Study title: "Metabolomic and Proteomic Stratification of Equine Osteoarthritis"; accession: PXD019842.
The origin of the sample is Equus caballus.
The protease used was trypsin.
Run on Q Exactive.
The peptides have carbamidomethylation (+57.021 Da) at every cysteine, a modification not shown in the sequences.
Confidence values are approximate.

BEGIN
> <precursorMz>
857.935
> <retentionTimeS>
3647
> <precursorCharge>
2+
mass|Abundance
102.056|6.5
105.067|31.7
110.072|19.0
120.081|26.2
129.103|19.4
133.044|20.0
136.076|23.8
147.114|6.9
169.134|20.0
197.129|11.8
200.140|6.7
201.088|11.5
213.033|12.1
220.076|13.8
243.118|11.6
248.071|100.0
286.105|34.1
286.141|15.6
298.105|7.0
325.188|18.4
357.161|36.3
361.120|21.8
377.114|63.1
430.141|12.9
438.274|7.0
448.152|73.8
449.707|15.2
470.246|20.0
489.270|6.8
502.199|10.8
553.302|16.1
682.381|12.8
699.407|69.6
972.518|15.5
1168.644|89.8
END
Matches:
1. SCEAVPVCLPLNLDK [almost certain, 99%]
Elemental formula: C73H123N19O24S2
Calculated mass: 1713.8430 Da
Bonds covered: 8 of 14
Protein: Vitamin K-dependent protein S (PROS1, A0A3Q2HAN3)
Protein positions: 518-532
Species: Equus caballus
Measured neutral mass: 1713.855 Da
Stretches of unproven order: S1-C2, P6-V7, C8-L9, P10-L11, N12-D14
Ion assignments: {"imm E": 102.056, "y1-H2O": 129.103, "imm C(cam)": 133.044, "y1": 147.114, "int(VP-CO)": 169.134, "int(VP)": 197.129, "int(EA)": 201.088, "a2": 220.076, "b2": 248.071, "int(PLN)": 325.188, "int(PVC)": 357.161, "int(CEA)": 361.120, "b3": 377.114, "b4-H2O": 430.141, "int(LPLN)": 438.274, "b4": 448.152, "int(PVCL)": 470.246, "y4": 489.270, "int(PLNLD)": 553.302, "y6-NH3": 682.381, "y6": 699.407, "y8": 972.518, "y10": 1168.644}